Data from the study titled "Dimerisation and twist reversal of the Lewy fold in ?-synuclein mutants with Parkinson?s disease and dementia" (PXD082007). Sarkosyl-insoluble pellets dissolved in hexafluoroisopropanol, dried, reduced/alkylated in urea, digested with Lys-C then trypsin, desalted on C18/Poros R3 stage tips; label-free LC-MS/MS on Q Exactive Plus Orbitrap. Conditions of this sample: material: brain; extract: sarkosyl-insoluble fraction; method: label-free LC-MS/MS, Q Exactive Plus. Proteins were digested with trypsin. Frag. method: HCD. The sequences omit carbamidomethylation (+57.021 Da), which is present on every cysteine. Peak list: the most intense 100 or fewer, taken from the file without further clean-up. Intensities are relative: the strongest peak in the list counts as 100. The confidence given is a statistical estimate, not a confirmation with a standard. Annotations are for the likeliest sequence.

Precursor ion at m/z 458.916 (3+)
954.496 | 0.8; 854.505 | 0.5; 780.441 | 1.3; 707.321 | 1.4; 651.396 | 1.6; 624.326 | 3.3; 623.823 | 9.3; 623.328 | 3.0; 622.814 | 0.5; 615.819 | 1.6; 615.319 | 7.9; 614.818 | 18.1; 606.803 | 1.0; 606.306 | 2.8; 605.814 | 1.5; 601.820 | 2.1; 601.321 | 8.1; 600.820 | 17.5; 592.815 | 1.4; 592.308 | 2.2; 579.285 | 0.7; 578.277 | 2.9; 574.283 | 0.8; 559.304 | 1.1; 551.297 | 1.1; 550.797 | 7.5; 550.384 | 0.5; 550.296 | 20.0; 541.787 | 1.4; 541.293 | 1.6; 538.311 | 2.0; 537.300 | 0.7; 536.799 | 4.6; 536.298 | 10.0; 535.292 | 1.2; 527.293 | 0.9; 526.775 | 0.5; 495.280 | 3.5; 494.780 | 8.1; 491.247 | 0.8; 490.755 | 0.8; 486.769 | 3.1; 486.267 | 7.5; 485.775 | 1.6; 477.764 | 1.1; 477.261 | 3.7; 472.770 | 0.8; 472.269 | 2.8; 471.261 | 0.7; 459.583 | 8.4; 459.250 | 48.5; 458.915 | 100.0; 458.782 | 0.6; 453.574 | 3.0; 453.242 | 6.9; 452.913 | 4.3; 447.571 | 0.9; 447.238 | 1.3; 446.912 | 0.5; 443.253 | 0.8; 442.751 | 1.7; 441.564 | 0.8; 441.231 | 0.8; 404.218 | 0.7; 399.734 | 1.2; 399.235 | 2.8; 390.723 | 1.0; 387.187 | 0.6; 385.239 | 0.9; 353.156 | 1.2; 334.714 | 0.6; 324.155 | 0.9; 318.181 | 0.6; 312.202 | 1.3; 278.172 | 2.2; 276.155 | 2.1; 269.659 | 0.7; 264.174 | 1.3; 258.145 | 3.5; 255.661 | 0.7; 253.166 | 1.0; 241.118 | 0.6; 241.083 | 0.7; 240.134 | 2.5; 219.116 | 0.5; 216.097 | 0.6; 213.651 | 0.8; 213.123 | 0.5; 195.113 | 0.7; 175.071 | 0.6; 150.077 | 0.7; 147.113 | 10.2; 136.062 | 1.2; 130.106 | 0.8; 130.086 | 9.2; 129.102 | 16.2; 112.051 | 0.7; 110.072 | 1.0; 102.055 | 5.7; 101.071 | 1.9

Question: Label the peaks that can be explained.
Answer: y1 +K 147.113, y2 +E 276.155, y3 +Q 404.218, y4 +S 491.247, y5 +S 578.277, y6 +E 707.321, b3 2+ +LRR 213.651, b4 2+ +E 278.172, b5 2+ +L 334.714, b6 2+ +E 399.235, b7 2+ +S 442.751, b8 2+ +S 486.267, b9 2+ +Q 550.296, b10 2+ +E 614.818, y1-H2O 129.102, y1-NH3 130.086, y2-H2O 258.145, y3-NH3 387.187, y10-NH3 2+ 622.814, b2-NH3 253.166, b4-NH3 538.311, b4-NH3 2+ 269.659, b5-NH3 651.396, b6-NH3 780.441, b6-NH3 2+ 390.723, b8-NH3 954.496, b8-H2O 2+ 477.261, b9-H2O 2+ 541.293, b9-NH3 2+ 541.787, b10-H2O 2+ 605.814, b10-NH3 2+ 606.306, prec-H2O 3+ 452.913, prec-NH3 3+ 453.242, prec 3+ 458.915, int SS 175.071, int SQ 216.097, Imm-Q 101.071, Imm-E 102.055, y1-H2O M+1 130.106, b6 2+ M+1 399.734, b7 2+ M+1 443.253, prec-NH3 3+ M+1 453.574, prec 3+ M+1 459.250, prec 3+ M+2 459.583, b8-H2O 2+ M+1 477.764, b8 2+ M+1 486.769, b9 2+ M+1 550.797, b9 2+ M+2 551.297, y5 M+1 579.285, b10-NH3 2+ M+1 606.803, b10 2+ M+1 615.319, b10 2+ M+2 615.819

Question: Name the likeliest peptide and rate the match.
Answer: LRRELESSQEK
Confidence in the match: confident

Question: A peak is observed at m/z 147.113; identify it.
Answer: m/z: 147.113 | Ion: y1 | Description: the last residue (K), charge 1+

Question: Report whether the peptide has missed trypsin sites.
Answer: n = 2; after R2 and R3.

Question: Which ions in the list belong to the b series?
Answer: b3, b4, b5, b6, b7, b8, b9 and b10.

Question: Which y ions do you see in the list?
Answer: y1, y2, y3, y4, y5 and y6.